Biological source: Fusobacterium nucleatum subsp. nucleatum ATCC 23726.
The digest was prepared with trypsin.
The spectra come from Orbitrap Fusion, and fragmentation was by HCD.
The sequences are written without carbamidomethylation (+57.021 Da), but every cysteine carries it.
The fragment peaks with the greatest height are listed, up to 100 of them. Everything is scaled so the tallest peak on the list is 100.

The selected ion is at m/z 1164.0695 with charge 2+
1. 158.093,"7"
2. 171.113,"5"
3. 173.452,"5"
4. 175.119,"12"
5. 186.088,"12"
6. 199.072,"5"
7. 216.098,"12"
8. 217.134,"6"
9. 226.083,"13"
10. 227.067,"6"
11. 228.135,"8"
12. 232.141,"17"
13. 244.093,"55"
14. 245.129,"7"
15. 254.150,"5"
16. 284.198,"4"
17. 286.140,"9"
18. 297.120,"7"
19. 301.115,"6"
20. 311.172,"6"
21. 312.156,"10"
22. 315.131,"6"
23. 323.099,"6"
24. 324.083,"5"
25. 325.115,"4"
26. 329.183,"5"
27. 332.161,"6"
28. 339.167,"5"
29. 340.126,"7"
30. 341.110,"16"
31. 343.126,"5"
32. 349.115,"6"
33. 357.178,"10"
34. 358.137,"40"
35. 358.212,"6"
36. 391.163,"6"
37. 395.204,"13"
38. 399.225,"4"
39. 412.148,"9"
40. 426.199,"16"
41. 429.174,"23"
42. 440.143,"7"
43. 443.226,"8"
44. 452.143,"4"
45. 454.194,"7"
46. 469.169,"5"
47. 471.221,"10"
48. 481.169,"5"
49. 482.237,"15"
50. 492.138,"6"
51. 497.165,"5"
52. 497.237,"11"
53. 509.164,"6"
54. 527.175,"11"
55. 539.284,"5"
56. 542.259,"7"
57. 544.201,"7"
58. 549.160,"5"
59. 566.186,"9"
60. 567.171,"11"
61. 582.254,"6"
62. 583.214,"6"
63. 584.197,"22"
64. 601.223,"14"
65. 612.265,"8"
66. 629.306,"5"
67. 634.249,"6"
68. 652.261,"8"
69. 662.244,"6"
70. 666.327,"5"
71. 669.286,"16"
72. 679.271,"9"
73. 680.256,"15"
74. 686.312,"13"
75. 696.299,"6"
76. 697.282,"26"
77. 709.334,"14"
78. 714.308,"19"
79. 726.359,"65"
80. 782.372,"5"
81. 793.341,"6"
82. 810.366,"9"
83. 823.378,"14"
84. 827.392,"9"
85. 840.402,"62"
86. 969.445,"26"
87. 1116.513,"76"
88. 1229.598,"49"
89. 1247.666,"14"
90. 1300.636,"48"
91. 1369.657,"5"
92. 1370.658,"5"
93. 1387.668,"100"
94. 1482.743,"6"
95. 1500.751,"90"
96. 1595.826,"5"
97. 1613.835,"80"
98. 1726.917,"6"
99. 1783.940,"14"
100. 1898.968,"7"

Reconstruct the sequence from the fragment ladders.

Neutral precursor mass: 2326.124 Da, from m/z 1164.0695 at charge 2+.

y ladder (C-terminus first), start = water + proton (19.018):
y1 175.119: +156.101 = R
y2 232.141: +57.022 = G
y3 395.204: +163.063 = Y
y4 482.237: +87.033 = S
y5 629.306: +147.069 = F
y6 726.359: +97.053 = P
y7 840.402: +114.043 = N
y8 969.445: +129.043 = E
y9 1116.513: +147.068 = F
y10 1229.598: +113.085 = L/I
y11 1300.636: +71.038 = A
y12 1387.668: +87.032 = S
y13 1500.751: +113.083 = L/I
y14 1613.835: +113.084 = L/I
y15 1726.917: +113.082 = L/I
y16 1783.940: +57.023 = G
y17 1898.968: +115.028 = D
MH+ - last y ion: 428.16 = a gap, left open

b ions read from the N-terminal end; the starting point is a proton (1.007):
b2 244.093: +243.086 = possibly D + Q, or E + N, or G + W
b3 358.137: +114.044 = N
b4 429.174: +71.037 = A
b5 544.201: +115.027 = D
b6 601.223: +57.022 = G
b7 714.308: +113.085 = L/I
b8 827.392: +113.084 = L/I

Partial sequence: [gap 243.086]NADGLLLSALFENPFSYGR. L stands for leucine or isoleucine, which have the same mass.

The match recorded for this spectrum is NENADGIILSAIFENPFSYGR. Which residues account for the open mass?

The gap of 243.086 is NE, calculated 243.086.
The whole peptide comes to 2326.123 Da, against 2326.124 measured.

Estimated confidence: 0.99
Fragment matches:
- y1-NH3+, 158.093
- GI internal, 171.113
- y1+, 175.119
- NA internal, 186.088
- a2+, 216.098
- PF-CO internal, 217.134
- b2-H2O+, 226.083
- b2-NH3+, 227.067
- y2+, 232.141
- b2+, 244.093
- PF internal, 245.129
- GII internal, 284.198
- DGI internal, 286.140
- ENA-H2O internal, 297.120
- NAD internal, 301.115
- ENA internal, 315.131
- PFS internal, 332.161
- b3-H2O+, 340.126
- b3-NH3+, 341.110
- ADGI internal, 357.178
- b3+, 358.137
- FEN internal, 391.163
- y3+, 395.204
- DGII internal, 399.225
- b4-NH3+, 412.148
- b4+, 429.174
- y4+, 482.237
- b5-NH3+, 527.175
- b5+, 544.201
- b6-H2O+, 583.214
- b6-NH3+, 584.197
- b6+, 601.223
- y5+, 629.306
- a7+, 686.312
- b7-H2O+, 696.299
- b7-NH3+, 697.282
- y6-NH3+, 709.334
- b7+, 714.308
- y6+, 726.359
- b8-NH3+, 810.366
- y7-NH3+, 823.378
- b8+, 827.392
- y7+, 840.402
- y8+, 969.445
- y9+, 1116.513
- y10+, 1229.598
- y11+, 1300.636
- y12-H2O+, 1369.657
- y12-H2O+ M+1, 1370.658
- y12+, 1387.668
- y13-H2O+, 1482.743
- y13+, 1500.751
- y14-H2O+, 1595.826
- y14+, 1613.835
- y15+, 1726.917
- y16+, 1783.940
- y17+, 1898.968